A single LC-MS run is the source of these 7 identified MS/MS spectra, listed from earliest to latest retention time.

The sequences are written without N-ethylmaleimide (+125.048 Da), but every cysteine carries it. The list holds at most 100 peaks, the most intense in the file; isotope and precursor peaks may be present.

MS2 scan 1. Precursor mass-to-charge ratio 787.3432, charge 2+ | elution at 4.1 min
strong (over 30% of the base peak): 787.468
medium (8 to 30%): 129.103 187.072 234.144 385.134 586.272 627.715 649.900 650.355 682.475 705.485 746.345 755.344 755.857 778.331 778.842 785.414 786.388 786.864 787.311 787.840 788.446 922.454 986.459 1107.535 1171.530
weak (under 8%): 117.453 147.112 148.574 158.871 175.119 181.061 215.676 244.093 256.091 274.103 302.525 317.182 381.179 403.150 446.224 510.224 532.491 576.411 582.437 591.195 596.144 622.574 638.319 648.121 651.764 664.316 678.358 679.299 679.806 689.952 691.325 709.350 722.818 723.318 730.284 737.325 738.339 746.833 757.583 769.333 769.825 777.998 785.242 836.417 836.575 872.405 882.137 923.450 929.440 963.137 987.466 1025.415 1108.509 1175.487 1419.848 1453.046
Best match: ESGEGQGGYAKEM[+15.9949]SK
How sure: 0.99
Theoretical neutral mass: 1572.6726 Da
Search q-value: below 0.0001
From protein: proton-translocating NAD(P)(+) transhydrogenase (Nnt, A0A8I6A0P0)
Marked peaks: [(129.103, "y1-H2O"), (147.112, "y1"), (234.144, "y2"), (244.093, "GEG internal"), (256.091, "b3-H2O"), (274.103, "b3"), (317.182, "y3-CH4SO"), (381.179, "y3"), (385.134, "b4-H2O"), (403.150, "b4"), (446.224, "y4-CH4SO"), (510.224, "y4"), (586.272, "y11++"), (638.319, "y5"), (679.299, "y13++"), (679.806, "y13++ isotope"), (709.350, "y6"), (722.818, "y14++"), (723.318, "y14++ isotope"), (755.344, "precursor-CH4SO++"), (778.331, "precursor-H2O++"), (872.405, "y7"), (929.440, "y8"), (986.459, "y9"), (987.466, "y9 isotope"), (1107.535, "y11-CH4SO"), (1171.530, "y11"), (1175.487, "b12-H2O")]

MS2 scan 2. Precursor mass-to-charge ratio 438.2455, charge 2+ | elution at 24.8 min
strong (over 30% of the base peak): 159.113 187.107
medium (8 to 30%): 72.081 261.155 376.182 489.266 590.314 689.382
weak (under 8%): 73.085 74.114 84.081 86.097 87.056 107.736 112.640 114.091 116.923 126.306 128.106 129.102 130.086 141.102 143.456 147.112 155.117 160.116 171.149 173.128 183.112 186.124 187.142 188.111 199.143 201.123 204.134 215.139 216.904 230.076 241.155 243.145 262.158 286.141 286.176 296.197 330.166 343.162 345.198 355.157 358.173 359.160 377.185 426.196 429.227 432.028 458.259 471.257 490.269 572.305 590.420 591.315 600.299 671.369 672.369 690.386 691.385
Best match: SVVTLDGGK
How sure: 0.99
Theoretical neutral mass: 874.4760 Da
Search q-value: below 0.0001
From protein: Fatty acid-binding protein, heart (Fabp3, P07483)
Marked peaks: [(72.081, "imm(V)"), (73.085, "imm(V) isotope"), (84.081, "imm(K-NH3)"), (86.097, "imm(L/I)"), (129.102, "y1-H2O"), (130.086, "y1-NH3"), (147.112, "y1"), (159.113, "a2"), (160.116, "a2 isotope"), (171.149, "VV-CO internal"), (173.128, "VT-CO internal"), (183.112, "VT-H2O internal"), (186.124, "y2-H2O"), (187.107, "b2"), (187.142, "TL-CO internal"), (188.111, "b2 isotope"), (199.143, "VV internal"), (201.123, "VT internal"), (204.134, "y2"), (215.139, "TL internal"), (230.076, "DGG internal"), (243.145, "y3-H2O"), (261.155, "y3"), (262.158, "y3 isotope"), (286.141, "LDG internal"), (286.176, "b3"), (330.166, "TLD internal"), (343.162, "LDGG internal"), (345.198, "y7++"), (358.173, "y4-H2O"), (359.160, "y4-NH3"), (376.182, "y4"), (377.185, "y4 isotope"), (471.257, "y5-H2O"), (489.266, "y5"), (490.269, "y5 isotope"), (572.305, "y6-H2O"), (590.314, "y6"), (591.315, "y6 isotope"), (671.369, "y7-H2O"), (672.369, "y7-H2O isotope"), (689.382, "y7"), (690.386, "y7 isotope"), (691.385, "y7 2nd isotope")]

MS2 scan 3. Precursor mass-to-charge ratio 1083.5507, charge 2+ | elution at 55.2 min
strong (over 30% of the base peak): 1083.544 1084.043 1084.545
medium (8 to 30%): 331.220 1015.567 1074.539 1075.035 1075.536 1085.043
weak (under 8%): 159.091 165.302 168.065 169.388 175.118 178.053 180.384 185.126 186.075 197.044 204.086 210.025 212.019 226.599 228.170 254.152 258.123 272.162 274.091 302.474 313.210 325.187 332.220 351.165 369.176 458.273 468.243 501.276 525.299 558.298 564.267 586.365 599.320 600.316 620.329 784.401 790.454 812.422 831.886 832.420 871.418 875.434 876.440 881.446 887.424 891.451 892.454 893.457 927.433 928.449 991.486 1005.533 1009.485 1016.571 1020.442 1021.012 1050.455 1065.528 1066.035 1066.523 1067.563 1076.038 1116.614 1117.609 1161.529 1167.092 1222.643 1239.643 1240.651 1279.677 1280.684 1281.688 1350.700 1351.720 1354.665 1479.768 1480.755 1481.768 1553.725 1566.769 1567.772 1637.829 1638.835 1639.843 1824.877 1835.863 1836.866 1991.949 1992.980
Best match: LASAWASEAYTPQGFKPVSR
How sure: 0.99
Theoretical neutral mass: 2165.0906 Da
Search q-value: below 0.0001
Marked peaks: [(159.091, "imm(W)"), (175.118, "y1"), (185.126, "b2"), (254.152, "b3-H2O"), (258.123, "AW internal"), (272.162, "b3"), (325.187, "b4-H2O"), (458.273, "y4"), (558.298, "PQGFK internal"), (586.365, "y5"), (600.316, "b6"), (790.454, "y7"), (887.424, "b9"), (991.486, "y18++"), (1015.567, "y9"), (1016.571, "y9 isotope"), (1074.539, "precursor-H2O++"), (1075.035, "precursor-H2O++ isotope"), (1075.536, "precursor-H2O++ 2nd isotope"), (1076.038, "precursor-H2O++ 3rd isotope"), (1083.544, "precursor++"), (1084.043, "precursor++ isotope"), (1084.545, "precursor++ 2nd isotope"), (1085.043, "precursor++ 3rd isotope"), (1116.614, "y10"), (1117.609, "y10 isotope"), (1279.677, "y11"), (1280.684, "y11 isotope"), (1281.688, "y11 2nd isotope"), (1350.700, "y12"), (1479.768, "y13"), (1566.769, "y14"), (1567.772, "y14 isotope"), (1637.829, "y15"), (1638.835, "y15 isotope"), (1639.843, "y15 2nd isotope"), (1991.949, "b19")]

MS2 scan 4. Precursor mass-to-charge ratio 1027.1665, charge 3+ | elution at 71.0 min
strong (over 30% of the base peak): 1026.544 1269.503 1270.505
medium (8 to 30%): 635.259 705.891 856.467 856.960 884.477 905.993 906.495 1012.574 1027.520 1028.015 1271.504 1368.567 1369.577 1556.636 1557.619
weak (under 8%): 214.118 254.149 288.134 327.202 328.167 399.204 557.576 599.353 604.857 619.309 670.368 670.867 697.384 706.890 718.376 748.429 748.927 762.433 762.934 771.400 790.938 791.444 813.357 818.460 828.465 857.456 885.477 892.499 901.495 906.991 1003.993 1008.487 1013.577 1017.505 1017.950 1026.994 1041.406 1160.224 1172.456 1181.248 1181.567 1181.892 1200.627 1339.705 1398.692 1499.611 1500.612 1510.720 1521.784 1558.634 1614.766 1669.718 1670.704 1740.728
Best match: KLDREEIKPVMALGMVPMCSYQMER
How sure: 0.99
Theoretical neutral mass: 3078.4833 Da
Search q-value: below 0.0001
From protein: Carnitine O-palmitoyltransferase 1, muscle isoform (Cpt1b, Q63704)
Marked peaks: [(328.167, "PVM internal"), (399.204, "PVMA internal"), (604.857, "b10++"), (635.259, "y9++"), (670.368, "b11++"), (670.867, "b11++ isotope"), (697.384, "b12-NH3++"), (705.891, "b12++"), (762.433, "b13++"), (762.934, "b13++ isotope"), (771.400, "b6"), (790.938, "b14++"), (791.444, "b14++ isotope"), (813.357, "y6"), (856.467, "b15++"), (884.477, "b7"), (885.477, "b7 isotope"), (905.993, "b16++"), (906.495, "b16++ isotope"), (906.991, "b16++ 2nd isotope"), (1012.574, "b8"), (1013.577, "b8 isotope"), (1041.406, "y7"), (1172.456, "y8"), (1269.503, "y9"), (1270.505, "y9 isotope"), (1271.504, "y9 2nd isotope"), (1368.567, "y10"), (1369.577, "y10 isotope"), (1499.611, "y11"), (1500.612, "y11 isotope"), (1556.636, "y12"), (1669.718, "y13"), (1740.728, "y14")]

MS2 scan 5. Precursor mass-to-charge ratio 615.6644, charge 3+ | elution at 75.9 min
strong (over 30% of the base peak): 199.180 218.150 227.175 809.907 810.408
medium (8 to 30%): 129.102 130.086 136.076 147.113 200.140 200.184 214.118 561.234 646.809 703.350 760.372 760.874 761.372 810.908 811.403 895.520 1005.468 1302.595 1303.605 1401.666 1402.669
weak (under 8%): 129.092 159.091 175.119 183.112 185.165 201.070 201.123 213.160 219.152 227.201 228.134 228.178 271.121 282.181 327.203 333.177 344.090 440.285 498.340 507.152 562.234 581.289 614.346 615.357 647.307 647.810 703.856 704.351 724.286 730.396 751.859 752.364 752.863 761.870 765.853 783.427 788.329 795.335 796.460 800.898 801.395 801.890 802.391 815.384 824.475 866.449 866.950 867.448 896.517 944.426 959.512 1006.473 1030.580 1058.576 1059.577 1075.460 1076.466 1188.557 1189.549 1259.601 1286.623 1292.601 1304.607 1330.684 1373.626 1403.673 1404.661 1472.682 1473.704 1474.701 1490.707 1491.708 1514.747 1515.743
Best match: LIVNLMRPLAYCDAK
How sure: 0.99
Theoretical neutral mass: 1843.9688 Da
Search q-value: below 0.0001
Marked peaks: [(129.102, "y1-H2O"), (130.086, "y1-NH3"), (136.076, "imm(Y)"), (147.113, "y1"), (185.165, "IV-CO internal"), (199.180, "a2"), (200.140, "y2-H2O"), (200.184, "a2 isotope"), (201.123, "y2-NH3"), (213.160, "IV internal"), (214.118, "VN internal"), (218.150, "y2"), (219.152, "y2 isotope"), (227.175, "b2"), (228.134, "NL internal"), (228.178, "b2 isotope"), (282.181, "PLA internal"), (327.203, "IVN internal"), (333.177, "y3"), (344.090, "CD internal"), (440.285, "b4"), (507.152, "YCD internal"), (561.234, "y4"), (562.234, "y4 isotope"), (581.289, "y9++"), (646.809, "y10++"), (647.307, "y10++ isotope"), (647.810, "y10++ 2nd isotope"), (703.350, "y11++"), (703.856, "y11++ isotope"), (751.859, "y12-NH3++"), (752.364, "y12-NH3++ isotope"), (752.863, "y12-NH3++ 2nd isotope"), (760.372, "y12++"), (760.874, "y12++ isotope"), (761.372, "y12++ 2nd isotope"), (761.870, "y12++ 3rd isotope"), (788.329, "PLAYCD internal"), (795.335, "y6"), (800.898, "y13-H2O++"), (801.395, "y13-NH3++"), (801.890, "y13-NH3++ isotope"), (802.391, "y13-NH3++ 2nd isotope"), (809.907, "y13++"), (810.408, "y13++ isotope"), (810.908, "y13++ 2nd isotope"), (811.403, "y13++ 3rd isotope"), (866.449, "y14++"), (866.950, "y14++ isotope"), (867.448, "y14++ 2nd isotope"), (1005.468, "y8"), (1006.473, "y8 isotope"), (1292.601, "y10")]

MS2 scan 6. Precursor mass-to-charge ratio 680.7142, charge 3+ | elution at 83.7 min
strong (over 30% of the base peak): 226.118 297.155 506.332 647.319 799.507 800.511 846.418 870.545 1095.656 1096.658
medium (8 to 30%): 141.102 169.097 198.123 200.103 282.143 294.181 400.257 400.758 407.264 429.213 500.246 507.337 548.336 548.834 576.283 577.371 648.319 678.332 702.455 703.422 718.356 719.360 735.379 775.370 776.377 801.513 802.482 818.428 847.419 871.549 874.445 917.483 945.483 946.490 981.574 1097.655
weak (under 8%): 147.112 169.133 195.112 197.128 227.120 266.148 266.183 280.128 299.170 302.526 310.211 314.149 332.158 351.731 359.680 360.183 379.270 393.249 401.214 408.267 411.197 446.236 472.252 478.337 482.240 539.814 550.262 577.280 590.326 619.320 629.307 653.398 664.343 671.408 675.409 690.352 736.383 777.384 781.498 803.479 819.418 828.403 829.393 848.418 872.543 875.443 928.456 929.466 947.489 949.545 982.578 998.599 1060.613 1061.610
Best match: APPSFFAQVPQAPPVLVFK
How sure: 0.99
Theoretical neutral mass: 2039.1244 Da
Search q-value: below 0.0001
From protein: Aspartate aminotransferase, cytoplasmic (Got1, P13221)
Marked peaks: [(141.102, "a2"), (147.112, "y1"), (169.097, "b2"), (195.112, "PP internal"), (197.128, "y3++"), (198.123, "PQ-CO internal"), (200.103, "AQ internal"), (226.118, "PQ internal"), (227.120, "PQ internal isotope"), (266.148, "b3"), (282.143, "PPS internal"), (294.181, "y2"), (297.155, "PQA internal"), (299.170, "AQV internal"), (310.211, "PVL internal"), (314.149, "PSF-H2O internal"), (332.158, "PSF internal"), (351.731, "y6++"), (393.249, "y3"), (400.257, "y7++"), (400.758, "y7++ isotope"), (407.264, "PPVL internal"), (408.267, "PPVL internal isotope"), (429.213, "PPSF internal"), (446.236, "FAQV internal"), (472.252, "a5"), (482.240, "b5-H2O"), (500.246, "b5"), (506.332, "y4"), (507.337, "y4 isotope"), (539.814, "y10-NH3++"), (548.336, "y10++"), (548.834, "y10++ isotope"), (550.262, "PSFFA internal"), (576.283, "PPSFF internal"), (590.326, "PQAPPV internal"), (619.320, "a6"), (629.307, "b6-H2O"), (647.319, "b6"), (648.319, "b6 isotope"), (653.398, "PPVLVF internal"), (702.455, "y6"), (718.356, "b7"), (719.360, "b7 isotope"), (799.507, "y7"), (800.511, "y7 isotope"), (801.513, "y7 2nd isotope"), (828.403, "b8-H2O"), (829.393, "b8-NH3"), (846.418, "b8"), (847.419, "b8 isotope"), (848.418, "b8 2nd isotope"), (870.545, "y8"), (871.549, "y8 isotope"), (917.483, "a9"), (928.456, "b9-NH3"), (929.466, "b9-NH3 isotope"), (945.483, "b9"), (946.490, "b9 isotope"), (947.489, "b9 2nd isotope"), (981.574, "y9-NH3"), (982.578, "y9-NH3 isotope"), (998.599, "y9"), (1095.656, "y10"), (1096.658, "y10 isotope"), (1097.655, "y10 2nd isotope")]

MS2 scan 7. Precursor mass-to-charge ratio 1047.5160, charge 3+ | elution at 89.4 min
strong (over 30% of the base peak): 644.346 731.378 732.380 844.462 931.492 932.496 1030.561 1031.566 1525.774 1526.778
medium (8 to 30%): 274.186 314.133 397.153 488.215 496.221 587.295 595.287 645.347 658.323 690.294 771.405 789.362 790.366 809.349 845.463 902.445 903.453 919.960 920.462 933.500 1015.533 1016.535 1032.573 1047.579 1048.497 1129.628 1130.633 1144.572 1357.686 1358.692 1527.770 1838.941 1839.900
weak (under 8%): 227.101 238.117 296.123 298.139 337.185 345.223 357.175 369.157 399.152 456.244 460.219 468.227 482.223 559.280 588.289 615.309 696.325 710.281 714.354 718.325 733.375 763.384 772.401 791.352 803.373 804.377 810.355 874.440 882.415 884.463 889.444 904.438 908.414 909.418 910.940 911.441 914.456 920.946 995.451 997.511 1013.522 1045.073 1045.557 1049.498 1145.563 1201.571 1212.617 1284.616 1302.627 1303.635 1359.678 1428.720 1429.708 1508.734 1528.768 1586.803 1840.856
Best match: MGVEAVMALLEGTPDTPACVVSLSGNQAVR
How sure: 0.99
Theoretical neutral mass: 3139.5352 Da
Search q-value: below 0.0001
From protein: ATP-dependent 6-phosphofructokinase (Pfkm, A0A0G2KBC7)
Marked peaks: [(274.186, "y2"), (296.123, "TPD-H2O internal"), (314.133, "TPD internal"), (345.223, "y3"), (357.175, "GVEA internal"), (397.153, "PAC internal"), (460.219, "a5"), (482.223, "PDTPA internal"), (488.215, "b5"), (496.221, "PACV internal"), (595.287, "PACVV internal"), (644.346, "y6"), (645.347, "y6 isotope"), (710.281, "PDTPAC internal"), (714.354, "y7-NH3"), (718.325, "b7"), (731.378, "y7"), (732.380, "y7 isotope"), (763.384, "y14++"), (789.362, "b8"), (790.366, "b8 isotope"), (844.462, "y8"), (845.463, "y8 isotope"), (902.445, "b9"), (903.453, "b9 isotope"), (910.940, "y17-H2O++"), (911.441, "y17-H2O++ isotope"), (919.960, "y17++"), (920.462, "y17++ isotope"), (931.492, "y9"), (932.496, "y9 isotope"), (933.500, "y9 2nd isotope"), (997.511, "b10-H2O"), (1015.533, "b10"), (1016.535, "b10 isotope"), (1030.561, "y10"), (1031.566, "y10 isotope"), (1032.573, "y10 2nd isotope"), (1129.628, "y11"), (1130.633, "y11 isotope"), (1144.572, "b11"), (1357.686, "y12"), (1358.692, "y12 isotope"), (1428.720, "y13"), (1508.734, "y14-NH3"), (1525.774, "y14"), (1526.778, "y14 isotope"), (1527.770, "y14 2nd isotope"), (1528.768, "y14 3rd isotope")]

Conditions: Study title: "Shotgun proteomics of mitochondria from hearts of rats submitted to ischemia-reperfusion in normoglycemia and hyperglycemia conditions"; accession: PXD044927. This sample is of Rattus norvegicus origin. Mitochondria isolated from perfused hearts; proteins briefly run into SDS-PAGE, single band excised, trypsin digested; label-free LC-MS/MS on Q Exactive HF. Recorded for this sample: material: cardiac mitochondria; treatment: ex vivo ischemia-reperfusion; medium: hyperglycemic Krebs-Henseleit buffer. The protein sample was treated with trypsin for digestion. These spectra were measured on Q Exactive HF.